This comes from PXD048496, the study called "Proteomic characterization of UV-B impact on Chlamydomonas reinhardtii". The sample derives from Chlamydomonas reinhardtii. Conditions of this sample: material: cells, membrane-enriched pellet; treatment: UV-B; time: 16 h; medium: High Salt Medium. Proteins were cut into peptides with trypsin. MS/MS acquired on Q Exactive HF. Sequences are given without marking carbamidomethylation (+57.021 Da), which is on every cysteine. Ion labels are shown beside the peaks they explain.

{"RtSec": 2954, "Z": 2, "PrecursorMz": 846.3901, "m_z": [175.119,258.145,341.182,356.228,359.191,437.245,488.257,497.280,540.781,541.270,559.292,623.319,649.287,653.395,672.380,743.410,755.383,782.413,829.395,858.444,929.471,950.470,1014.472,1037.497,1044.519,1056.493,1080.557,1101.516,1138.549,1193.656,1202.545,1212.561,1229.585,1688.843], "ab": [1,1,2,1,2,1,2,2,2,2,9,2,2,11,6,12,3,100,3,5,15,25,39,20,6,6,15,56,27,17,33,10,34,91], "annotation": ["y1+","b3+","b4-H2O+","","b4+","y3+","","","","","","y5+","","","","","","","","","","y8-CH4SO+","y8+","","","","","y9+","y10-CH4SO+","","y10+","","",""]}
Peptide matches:
* SAVTMTSPFM[+15.9949]DAYVR (confidence 99%)
PTMs: oxidation on M10
Molecular formula: C73H114N18O24S2
Mass error: -2.3 ppm
Backbone bonds with an ion: 8 of 14
Protein's organism: Chlamydomonas reinhardtii
Residues the ladder does not order: S1-V3, P8-M10, D11-A12, Y13-V14